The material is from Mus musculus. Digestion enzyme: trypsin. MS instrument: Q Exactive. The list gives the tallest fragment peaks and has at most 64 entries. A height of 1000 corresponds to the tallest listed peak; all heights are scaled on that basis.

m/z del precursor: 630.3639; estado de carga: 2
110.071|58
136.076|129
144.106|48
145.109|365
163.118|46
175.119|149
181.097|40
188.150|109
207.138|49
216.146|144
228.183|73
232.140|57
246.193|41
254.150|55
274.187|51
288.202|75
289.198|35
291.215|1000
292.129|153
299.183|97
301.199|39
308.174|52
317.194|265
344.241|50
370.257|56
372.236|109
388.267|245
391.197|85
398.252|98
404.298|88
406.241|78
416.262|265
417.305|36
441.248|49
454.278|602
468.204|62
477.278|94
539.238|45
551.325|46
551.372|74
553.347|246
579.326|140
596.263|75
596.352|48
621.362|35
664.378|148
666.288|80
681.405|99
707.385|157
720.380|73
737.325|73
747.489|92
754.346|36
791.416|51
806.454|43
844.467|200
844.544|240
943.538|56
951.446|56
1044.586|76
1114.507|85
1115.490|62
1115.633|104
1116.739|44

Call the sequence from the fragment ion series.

The neutral mass calculated from the precursor m/z 630.3639 and charge 2+ is 1258.713 Da.

y ladder (C-terminus first), start = water + proton (19.018):
y1 291.215: +272.197 = K(+144.10)
y2 454.278: +163.063 = Y
y3 553.347: +99.069 = V
y4 681.405: +128.058 = Q
y5 844.467: +163.062 = Y
y6 943.538: +99.071 = V
y7 1044.586: +101.048 = T
Gap from the last y ion to MH+: 215.13 = A with the terminal +144.10

b fragments, read from the N-terminus, starting with one proton (1.007):
b1 216.146: +215.139 = A with the terminal +144.10
b2 317.194: +101.048 = T
b3 416.262: +99.068 = V
b4 579.326: +163.064 = Y
b5 707.385: +128.059 = Q
b6 806.454: +99.069 = V
From the final b ion to the whole peptide (MH+ minus water): 435.26 = tentatively K(+144.10) + Y, order unknown

Match = [iTRAQ4plex]-ATVYQVYK[iTRAQ4plex], mass (calc.) = 1258.717 Da.

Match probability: 99%
Peak labels: imm. Y (136.076), cleaved tag (145.109), a1 (188.150), b1 (216.146), y1-NH3 (274.187), a2 (289.198), y1 (291.215), int(YQ) (292.129), b2-H2O (299.183), b2 (317.194), a3 (388.267), int(VYQ) (391.197), b3-H2O (398.252), b3 (416.262), y2 (454.278), y3 (553.347), b4 (579.326), precursor-H2O++ (621.362), y4-NH3 (664.378), y4 (681.405), b5 (707.385), b6 (806.454), y5 (844.467), y6 (943.538), y7 (1044.586)